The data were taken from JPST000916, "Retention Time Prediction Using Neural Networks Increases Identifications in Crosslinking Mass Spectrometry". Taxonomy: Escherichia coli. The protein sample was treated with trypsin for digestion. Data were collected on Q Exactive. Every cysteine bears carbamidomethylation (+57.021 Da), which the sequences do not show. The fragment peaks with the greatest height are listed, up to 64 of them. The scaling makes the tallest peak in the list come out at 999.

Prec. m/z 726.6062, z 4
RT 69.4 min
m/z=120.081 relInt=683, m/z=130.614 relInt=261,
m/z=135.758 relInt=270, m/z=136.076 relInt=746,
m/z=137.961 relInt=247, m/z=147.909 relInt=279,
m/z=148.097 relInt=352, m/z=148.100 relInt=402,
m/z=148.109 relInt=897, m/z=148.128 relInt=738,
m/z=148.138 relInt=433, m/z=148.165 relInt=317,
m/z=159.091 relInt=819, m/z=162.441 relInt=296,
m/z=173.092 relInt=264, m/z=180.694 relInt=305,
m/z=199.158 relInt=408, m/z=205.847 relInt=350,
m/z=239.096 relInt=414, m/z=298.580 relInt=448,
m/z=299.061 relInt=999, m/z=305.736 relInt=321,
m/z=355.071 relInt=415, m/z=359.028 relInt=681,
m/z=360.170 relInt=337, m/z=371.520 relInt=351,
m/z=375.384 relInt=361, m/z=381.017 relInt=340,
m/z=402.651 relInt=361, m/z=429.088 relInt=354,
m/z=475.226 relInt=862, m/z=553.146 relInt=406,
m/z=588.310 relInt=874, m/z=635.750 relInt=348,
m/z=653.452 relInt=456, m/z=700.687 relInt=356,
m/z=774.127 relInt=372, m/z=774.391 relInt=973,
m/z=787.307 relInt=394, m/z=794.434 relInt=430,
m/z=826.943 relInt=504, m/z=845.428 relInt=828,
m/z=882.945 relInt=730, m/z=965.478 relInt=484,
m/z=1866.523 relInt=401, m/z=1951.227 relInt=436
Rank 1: AAGYDKPFKTVAEGVTEYMAWLNRDA (0.60)
Ions assigned: 475.226 y4 | 588.310 y5 | 774.391 y6 | 845.428 y7 | 882.945 b17^2 | 120.081 imm(F) | 136.076 imm(Y) | 159.091 imm(W)